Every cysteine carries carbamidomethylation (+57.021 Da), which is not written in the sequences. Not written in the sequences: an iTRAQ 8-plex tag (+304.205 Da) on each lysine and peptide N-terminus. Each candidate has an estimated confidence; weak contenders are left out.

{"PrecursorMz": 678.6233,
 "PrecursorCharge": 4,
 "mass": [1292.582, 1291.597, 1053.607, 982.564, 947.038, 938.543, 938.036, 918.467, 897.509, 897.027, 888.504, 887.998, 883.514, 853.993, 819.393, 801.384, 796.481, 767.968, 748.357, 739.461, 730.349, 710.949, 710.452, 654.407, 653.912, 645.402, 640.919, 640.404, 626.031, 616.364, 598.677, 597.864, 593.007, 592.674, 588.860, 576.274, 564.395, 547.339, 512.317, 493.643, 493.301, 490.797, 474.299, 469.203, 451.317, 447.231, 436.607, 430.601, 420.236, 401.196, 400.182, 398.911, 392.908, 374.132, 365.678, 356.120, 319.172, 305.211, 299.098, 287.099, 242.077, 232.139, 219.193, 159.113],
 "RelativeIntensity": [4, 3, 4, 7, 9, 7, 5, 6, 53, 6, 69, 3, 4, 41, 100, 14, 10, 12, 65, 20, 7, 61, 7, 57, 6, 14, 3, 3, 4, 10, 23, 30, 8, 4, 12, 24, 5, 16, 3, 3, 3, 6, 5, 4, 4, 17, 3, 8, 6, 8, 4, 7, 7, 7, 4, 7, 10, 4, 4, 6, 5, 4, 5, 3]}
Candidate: DKGAITIIGGGDSVAATEQSGR
Posterior probability: 99%
Formula: C100[13C]14H195N33[15N]2O40; Calculated monoisotopic mass: 2710.4711 Da; Mass error: -2.6 ppm; Share of listed intensity explained: 80%; Bonds covered: 17 of 21; Protein match: Phosphoglycerate kinase (PGK1, Q9M7P7); Residues: 388-409; Organism: Phaeodactylum tricornutum; Precursor neutral mass: 2710.464 Da; Stretches of unproven order: K2-A4, A16-T17, G21-R22
Fragment ions: {"y2": 232.139, "y3": 319.172, "y4": 447.231, "y5": 576.274, "y7": 748.357, "y8": 819.393, "y9": 918.467, "y14": 1291.597, "b1": 420.236, "b4^2+": 490.797, "b5^2+": 547.339, "b6^2+": 597.864, "b7^2+": 654.407, "b8^2+": 710.949, "b9^2+": 739.461, "b10^2+": 767.968, "b11^2+": 796.481, "b12^2+": 853.993, "b13^2+": 897.509, "b14^2+": 947.038, "b15^2+": 982.564, "y7-H2O": 730.349, "y7-H2O^2+": 365.678, "y8-H2O": 801.384, "y8-H2O^2+": 401.196, "b6-H2O^2+": 588.860, "b7-H2O^2+": 645.402, "b13-H2O^2+": 888.504, "b14-H2O^2+": 938.036, "b14-NH3^2+": 938.543, "internal-GGGD": 287.099, "whole tag": 305.211}

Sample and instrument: Sample organism: Phaeodactylum tricornutum. Experimental condition: material: cells. enzyme=trypsin. Instrument of acquisition: LTQ Orbitrap Velos.